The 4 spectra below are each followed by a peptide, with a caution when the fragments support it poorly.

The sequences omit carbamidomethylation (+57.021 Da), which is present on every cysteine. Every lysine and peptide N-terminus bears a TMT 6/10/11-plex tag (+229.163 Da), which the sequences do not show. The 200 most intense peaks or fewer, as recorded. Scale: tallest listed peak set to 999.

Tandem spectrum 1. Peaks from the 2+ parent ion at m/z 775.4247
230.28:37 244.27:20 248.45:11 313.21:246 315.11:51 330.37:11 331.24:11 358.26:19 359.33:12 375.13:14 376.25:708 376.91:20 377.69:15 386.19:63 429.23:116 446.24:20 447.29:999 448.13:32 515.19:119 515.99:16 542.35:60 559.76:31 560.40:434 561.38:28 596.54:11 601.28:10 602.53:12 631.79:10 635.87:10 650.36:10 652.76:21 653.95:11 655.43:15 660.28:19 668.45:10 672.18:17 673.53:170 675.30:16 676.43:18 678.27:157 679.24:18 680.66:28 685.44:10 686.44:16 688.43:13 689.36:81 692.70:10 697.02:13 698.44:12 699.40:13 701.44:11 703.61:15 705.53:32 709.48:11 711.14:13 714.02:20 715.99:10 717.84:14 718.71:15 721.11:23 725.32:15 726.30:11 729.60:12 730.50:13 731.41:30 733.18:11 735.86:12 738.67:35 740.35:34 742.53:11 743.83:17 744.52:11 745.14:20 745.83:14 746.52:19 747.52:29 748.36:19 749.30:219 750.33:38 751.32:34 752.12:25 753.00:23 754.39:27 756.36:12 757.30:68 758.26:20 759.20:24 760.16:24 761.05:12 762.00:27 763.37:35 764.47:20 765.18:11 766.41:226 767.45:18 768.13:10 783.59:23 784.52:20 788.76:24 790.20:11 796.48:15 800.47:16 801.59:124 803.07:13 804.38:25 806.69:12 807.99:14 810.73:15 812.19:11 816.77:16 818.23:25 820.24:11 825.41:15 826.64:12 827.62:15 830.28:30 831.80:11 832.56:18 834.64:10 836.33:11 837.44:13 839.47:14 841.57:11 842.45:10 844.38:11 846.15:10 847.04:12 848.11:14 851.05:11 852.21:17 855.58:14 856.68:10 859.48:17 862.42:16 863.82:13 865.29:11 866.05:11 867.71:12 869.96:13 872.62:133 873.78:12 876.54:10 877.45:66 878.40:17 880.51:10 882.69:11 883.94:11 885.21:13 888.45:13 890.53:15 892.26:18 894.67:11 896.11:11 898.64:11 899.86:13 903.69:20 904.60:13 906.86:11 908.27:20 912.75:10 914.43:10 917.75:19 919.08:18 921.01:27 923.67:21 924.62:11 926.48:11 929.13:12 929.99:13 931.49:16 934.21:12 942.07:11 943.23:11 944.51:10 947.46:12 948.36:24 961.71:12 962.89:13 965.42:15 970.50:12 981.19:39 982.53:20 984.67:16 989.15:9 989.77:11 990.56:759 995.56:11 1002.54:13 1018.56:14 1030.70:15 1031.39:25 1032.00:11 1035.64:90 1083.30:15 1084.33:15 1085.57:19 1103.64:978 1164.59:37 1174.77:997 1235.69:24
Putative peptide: no confident match

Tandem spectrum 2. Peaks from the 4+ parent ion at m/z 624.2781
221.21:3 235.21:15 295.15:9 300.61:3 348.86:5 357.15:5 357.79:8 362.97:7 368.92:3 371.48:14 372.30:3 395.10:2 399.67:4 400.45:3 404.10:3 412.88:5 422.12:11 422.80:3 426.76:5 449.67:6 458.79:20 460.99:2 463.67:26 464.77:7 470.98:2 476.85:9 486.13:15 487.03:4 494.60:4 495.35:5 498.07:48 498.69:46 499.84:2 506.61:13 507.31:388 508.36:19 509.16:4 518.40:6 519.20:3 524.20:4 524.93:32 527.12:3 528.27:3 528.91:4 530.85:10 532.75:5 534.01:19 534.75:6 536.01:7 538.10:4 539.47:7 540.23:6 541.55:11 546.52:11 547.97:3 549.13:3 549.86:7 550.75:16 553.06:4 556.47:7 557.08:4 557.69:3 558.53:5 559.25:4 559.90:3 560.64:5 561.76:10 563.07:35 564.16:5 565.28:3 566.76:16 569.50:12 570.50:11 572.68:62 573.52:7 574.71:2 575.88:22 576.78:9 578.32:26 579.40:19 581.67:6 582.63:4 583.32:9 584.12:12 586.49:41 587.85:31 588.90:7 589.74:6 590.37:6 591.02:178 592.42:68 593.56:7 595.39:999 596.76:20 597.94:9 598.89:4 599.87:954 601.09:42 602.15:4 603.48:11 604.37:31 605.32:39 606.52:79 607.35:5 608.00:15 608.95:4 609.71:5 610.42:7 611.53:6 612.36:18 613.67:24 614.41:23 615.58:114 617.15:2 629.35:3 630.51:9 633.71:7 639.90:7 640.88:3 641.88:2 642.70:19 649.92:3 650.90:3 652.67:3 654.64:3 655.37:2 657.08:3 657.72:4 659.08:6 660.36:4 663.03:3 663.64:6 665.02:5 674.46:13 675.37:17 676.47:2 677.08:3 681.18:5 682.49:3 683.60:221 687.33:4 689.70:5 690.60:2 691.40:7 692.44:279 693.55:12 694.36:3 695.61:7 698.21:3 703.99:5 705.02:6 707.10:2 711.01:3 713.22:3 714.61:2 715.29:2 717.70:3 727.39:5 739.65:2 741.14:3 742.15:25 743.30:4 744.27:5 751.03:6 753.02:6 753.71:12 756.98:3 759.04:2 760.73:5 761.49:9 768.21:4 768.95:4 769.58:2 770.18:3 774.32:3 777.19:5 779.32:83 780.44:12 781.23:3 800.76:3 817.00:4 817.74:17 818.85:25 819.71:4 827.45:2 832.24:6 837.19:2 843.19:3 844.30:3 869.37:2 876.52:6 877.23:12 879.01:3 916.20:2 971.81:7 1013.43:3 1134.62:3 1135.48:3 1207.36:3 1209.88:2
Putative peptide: SSNSHTQQQSS(ph)PHSNASSASR
Assignment confidence: moderate
Runners-up: SSNSHTQQQS(ph)SPHSNASSASR (very low)
Ion assignments for the first candidate: y5 (507.31), y6 (578.32), y8 (779.32), y11^2+ (591.02), b4 (605.32), b9^2+ (614.41), y7 or b11-98^2+ (692.44), parent-98^4+ (599.87), y5 iso1 (508.36), y8 iso1 (780.44)

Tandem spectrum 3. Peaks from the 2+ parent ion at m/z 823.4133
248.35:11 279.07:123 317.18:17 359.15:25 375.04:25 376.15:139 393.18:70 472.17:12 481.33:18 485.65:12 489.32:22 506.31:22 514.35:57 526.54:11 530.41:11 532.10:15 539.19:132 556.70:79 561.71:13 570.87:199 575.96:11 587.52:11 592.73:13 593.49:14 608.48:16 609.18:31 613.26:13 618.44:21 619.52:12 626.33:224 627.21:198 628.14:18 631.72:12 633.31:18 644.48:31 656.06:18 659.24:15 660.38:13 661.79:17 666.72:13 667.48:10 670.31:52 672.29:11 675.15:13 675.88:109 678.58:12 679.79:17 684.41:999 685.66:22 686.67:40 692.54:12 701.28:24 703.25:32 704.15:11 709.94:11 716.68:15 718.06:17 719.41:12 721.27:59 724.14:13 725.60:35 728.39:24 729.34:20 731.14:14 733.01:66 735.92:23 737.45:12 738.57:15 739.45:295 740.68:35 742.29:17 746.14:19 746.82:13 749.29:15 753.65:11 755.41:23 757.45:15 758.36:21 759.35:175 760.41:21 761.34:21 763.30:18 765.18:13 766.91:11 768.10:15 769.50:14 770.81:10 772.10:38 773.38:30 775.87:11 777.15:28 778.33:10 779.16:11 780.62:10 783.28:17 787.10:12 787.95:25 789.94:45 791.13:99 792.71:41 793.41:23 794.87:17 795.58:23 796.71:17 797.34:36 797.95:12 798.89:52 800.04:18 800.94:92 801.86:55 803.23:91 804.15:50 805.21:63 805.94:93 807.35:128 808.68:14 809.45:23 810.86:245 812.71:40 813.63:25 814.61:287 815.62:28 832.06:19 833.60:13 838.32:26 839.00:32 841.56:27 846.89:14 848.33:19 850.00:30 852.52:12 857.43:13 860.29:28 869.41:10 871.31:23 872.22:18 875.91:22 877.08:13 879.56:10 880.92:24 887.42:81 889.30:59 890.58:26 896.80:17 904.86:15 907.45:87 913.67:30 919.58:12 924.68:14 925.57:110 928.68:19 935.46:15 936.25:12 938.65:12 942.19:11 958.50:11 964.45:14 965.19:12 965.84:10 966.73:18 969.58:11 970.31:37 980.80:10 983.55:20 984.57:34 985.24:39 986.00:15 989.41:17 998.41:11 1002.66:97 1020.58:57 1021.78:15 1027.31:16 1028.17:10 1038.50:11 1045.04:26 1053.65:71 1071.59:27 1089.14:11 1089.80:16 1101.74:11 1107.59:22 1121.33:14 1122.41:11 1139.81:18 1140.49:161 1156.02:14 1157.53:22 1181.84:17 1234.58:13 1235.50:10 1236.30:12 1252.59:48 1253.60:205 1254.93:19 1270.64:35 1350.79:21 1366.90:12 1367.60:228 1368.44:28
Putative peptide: no reliable match

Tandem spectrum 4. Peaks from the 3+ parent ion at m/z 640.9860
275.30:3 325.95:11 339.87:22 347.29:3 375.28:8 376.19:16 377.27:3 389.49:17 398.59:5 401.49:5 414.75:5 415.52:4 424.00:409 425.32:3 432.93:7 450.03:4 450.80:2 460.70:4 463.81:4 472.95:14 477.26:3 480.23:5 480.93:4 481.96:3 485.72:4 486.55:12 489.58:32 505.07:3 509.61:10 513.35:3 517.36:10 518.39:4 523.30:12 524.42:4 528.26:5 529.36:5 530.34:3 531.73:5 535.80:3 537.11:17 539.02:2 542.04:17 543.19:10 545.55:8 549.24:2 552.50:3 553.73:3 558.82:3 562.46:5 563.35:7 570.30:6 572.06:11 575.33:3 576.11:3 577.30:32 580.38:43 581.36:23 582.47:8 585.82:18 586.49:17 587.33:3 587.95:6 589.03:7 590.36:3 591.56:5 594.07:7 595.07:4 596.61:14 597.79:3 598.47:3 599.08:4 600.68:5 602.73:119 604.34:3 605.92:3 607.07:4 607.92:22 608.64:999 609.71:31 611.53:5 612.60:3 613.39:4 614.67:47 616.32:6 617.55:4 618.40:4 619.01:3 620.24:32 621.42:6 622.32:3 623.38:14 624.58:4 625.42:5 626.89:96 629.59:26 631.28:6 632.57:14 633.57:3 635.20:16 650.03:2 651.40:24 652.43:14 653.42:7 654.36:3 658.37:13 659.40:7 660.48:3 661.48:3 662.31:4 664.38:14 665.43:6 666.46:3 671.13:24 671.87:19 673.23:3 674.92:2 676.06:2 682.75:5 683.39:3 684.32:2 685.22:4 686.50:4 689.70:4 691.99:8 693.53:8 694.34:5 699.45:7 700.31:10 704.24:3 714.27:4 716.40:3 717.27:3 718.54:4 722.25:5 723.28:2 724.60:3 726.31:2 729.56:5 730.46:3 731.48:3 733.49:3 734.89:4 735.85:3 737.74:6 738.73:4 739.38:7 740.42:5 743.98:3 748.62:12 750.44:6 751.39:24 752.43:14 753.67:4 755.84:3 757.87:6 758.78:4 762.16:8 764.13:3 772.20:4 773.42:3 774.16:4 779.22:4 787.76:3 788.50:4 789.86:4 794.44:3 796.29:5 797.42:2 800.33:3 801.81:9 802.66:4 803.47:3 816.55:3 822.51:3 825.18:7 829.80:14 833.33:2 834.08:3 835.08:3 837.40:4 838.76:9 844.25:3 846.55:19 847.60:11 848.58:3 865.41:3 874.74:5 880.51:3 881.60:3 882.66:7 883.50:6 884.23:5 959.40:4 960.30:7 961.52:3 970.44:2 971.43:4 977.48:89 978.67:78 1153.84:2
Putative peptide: unknown

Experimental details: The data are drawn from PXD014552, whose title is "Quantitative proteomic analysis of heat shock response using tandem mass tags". The sample derives from Saccharomyces cerevisiae. Yeast proteome changes during the heat shock response were quantified with TMT 2-plex labelling to assess the precision of peptide-level quantitation using multinotch MS3. Each labelled mix combines two conditions, was fractionated by basic-pH reversed-phase chromatography, and was analysed as a series of fractions; three such experiments were run. MS2 resolution: low (0.5 m/z tolerance).